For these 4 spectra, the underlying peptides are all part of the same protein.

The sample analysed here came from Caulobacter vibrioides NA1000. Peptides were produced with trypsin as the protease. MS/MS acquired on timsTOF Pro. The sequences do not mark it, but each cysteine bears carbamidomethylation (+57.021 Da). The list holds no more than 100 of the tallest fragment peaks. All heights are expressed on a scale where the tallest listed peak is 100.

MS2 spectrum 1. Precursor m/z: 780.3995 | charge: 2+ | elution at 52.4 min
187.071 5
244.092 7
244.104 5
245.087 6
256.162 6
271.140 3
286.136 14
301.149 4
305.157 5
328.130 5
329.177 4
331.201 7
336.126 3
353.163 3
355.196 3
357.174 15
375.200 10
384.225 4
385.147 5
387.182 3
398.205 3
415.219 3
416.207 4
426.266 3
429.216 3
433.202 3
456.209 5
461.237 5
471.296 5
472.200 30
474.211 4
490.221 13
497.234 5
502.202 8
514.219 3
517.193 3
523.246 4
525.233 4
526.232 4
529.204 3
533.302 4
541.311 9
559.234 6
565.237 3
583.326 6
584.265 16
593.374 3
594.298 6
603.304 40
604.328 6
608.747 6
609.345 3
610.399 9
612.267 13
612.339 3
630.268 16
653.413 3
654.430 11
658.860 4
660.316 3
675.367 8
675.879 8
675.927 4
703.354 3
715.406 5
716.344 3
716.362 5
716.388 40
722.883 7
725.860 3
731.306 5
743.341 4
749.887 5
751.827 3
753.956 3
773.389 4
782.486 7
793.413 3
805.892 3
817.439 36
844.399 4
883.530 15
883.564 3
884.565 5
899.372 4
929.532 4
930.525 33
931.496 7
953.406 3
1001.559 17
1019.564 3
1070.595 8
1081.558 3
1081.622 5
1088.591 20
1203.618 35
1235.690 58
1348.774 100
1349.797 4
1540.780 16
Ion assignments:
716.39 → y6
603.30 → y5
817.44 → y7
1203.62 → y11
930.53 → y8
472.20 → b5
1088.59 → y10
1001.56 → y9
630.27 → b7
357.17 → b4
286.14 → int(GLD)
490.22 → y4
612.27 → b7-18
375.20 → y3
1070.60 → y10-18
722.88 → y14^2
244.09 → b3
559.23 → b6
187.07 → b2
658.86 → y12^2
844.40 → b9
Call: DAGLDSALTLLDAQ[Deamidated]R [firm]

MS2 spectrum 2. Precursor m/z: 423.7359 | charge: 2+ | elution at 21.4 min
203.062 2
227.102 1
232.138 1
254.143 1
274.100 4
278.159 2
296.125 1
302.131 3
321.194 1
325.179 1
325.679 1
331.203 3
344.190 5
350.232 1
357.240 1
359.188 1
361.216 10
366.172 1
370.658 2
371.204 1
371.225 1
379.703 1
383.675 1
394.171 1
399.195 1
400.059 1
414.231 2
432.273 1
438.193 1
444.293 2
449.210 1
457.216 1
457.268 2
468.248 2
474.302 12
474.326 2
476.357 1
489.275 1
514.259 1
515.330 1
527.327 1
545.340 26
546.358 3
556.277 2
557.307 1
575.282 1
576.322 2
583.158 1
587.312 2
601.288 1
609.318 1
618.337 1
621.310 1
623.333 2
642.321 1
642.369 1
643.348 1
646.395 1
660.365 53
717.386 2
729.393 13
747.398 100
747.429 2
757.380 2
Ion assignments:
747.40 → y7
660.37 → y6
545.34 → y5
729.39 → y7-18
474.30 → y4
361.22 → y3
344.19 → y3-17
302.13 → b3
468.25 → b5-18
527.33 → y5-18
371.23 → int(ALSV)
Call: VSDALSVR [firm]

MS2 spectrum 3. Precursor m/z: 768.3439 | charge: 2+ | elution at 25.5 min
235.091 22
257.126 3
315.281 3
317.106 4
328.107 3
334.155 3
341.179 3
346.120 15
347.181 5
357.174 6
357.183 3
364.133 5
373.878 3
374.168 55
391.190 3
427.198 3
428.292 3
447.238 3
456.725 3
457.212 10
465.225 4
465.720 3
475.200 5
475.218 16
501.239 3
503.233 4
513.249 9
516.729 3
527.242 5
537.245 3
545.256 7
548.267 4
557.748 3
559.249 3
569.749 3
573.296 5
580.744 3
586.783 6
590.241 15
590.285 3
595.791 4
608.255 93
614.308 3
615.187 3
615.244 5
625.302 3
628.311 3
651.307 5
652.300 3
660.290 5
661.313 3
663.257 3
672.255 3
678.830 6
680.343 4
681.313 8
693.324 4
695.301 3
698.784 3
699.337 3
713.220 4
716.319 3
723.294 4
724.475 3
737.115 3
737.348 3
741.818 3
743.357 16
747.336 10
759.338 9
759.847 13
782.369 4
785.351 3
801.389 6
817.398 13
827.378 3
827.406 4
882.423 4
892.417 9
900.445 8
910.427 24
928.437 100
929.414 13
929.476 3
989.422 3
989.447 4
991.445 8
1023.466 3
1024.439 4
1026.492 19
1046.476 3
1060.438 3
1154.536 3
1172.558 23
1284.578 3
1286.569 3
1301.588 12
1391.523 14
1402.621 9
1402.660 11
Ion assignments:
928.44 → b10
608.26 → y5
910.43 → b10-18
1172.56 → b12
235.09 → y2
475.22 → int(PFET)
743.36 → b8
590.24 → y5-18
346.12 → y3-18
759.85 → p-17^2
1301.59 → b13
1402.66 → b14
759.34 → p-18^2
900.45 → a10
991.45 → y9
545.26 → b6
357.17 → b4
364.13 → y3
527.24 → b6-18
782.37 → b9-18
628.31 → int(PTGQPF)
1060.44 → y10-18
1154.54 → b12-18
1284.58 → b13-17
Call: TPASTSPTGQPFETD [firm]

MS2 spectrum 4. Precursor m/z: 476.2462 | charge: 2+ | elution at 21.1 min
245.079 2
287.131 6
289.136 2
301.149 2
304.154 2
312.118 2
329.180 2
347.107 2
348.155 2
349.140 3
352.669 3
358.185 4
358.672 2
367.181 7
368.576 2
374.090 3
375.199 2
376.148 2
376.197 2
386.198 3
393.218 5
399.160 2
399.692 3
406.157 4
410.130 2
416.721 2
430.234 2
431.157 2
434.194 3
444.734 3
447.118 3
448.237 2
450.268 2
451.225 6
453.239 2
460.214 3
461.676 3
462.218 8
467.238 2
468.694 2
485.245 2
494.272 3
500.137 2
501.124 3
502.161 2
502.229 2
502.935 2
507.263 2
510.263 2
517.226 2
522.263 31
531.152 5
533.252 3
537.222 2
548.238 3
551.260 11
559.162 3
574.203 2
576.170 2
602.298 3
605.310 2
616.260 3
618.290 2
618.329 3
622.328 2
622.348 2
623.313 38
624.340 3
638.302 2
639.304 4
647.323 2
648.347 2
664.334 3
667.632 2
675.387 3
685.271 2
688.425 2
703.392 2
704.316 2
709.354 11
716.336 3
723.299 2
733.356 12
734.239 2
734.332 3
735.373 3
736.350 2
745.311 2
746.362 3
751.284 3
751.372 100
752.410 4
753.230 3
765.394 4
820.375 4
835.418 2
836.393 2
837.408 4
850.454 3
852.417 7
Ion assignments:
751.37 → y6
623.31 → y5
522.26 → y4
733.36 → y6-18
367.18 → y6-18^2
451.23 → y3
287.13 → y2-17
850.45 → y7
734.33 → y6-17
416.72 → y7-18^2
329.18 → b3
648.35 → b6
301.15 → int(QTA)
467.24 → p-18^2
605.31 → y5-18
376.20 → y6^2
430.23 → b4
Call: TVQTAFRE [firm]

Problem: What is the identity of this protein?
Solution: Outer membrane efflux protein (CCNA_00849, A0A0H3C7Y7).

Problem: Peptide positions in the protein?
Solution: TPASTSPTGQPFETD (112-126), TVQTAFRE (375-382), VSDALSVR (383-390), DAGLDSALTLLDAQR (419-433).

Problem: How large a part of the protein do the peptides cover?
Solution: Of the 467 residues in the protein, the peptides cover 46, or 10%.